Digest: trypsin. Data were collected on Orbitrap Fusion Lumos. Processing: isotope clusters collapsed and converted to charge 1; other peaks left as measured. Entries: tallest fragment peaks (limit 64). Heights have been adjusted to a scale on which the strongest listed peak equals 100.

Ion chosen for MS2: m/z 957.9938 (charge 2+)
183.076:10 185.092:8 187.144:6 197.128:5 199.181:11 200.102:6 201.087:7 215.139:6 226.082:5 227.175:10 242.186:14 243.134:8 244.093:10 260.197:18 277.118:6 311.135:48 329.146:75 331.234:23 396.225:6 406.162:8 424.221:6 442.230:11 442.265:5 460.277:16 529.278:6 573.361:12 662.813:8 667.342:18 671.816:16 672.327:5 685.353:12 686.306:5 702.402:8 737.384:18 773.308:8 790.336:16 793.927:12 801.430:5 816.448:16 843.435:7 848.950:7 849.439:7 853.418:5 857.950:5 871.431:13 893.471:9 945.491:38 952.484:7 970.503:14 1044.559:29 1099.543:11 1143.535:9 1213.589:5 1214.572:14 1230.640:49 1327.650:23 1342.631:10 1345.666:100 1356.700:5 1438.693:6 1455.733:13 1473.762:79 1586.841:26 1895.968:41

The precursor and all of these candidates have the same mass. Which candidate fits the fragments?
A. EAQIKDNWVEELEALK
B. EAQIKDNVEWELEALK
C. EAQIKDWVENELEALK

The answer is C.

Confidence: 0.99
Peak annotations: [(260.197, "y2"), (331.234, "y3"), (460.277, "y4"), (573.361, "y5"), (702.402, "y6"), (816.448, "y7"), (945.491, "y8"), (1044.559, "y9"), (1230.640, "y10"), (1345.666, "y11"), (1473.762, "y12"), (737.384, "y12++"), (1586.841, "y13"), (793.927, "y13++"), (857.950, "y14++"), (893.471, "y15++"), (201.087, "b2"), (329.146, "b3"), (442.230, "b4"), (685.353, "b6"), (871.431, "b7"), (970.503, "b8"), (1099.543, "b9"), (1213.589, "b10"), (1342.631, "b11"), (671.816, "b11++"), (242.186, "y2-H2O"), (442.265, "y4-H2O"), (1327.650, "y11-H2O"), (848.950, "y14-H2O++"), (849.439, "y14-NH3++"), (183.076, "b2-H2O"), (311.135, "b3-H2O"), (424.221, "b4-H2O"), (667.342, "b6-H2O"), (853.418, "b7-H2O"), (952.484, "b8-H2O"), (662.813, "b11-H2O++"), (1438.693, "b12-NH3"), (843.435, "a7"), (200.102, "internal AQ"), (215.139, "internal EL-CO"), (226.082, "internal EN-H2O"), (243.134, "internal EL"), (244.093, "internal EN"), (529.278, "internal KDWV")]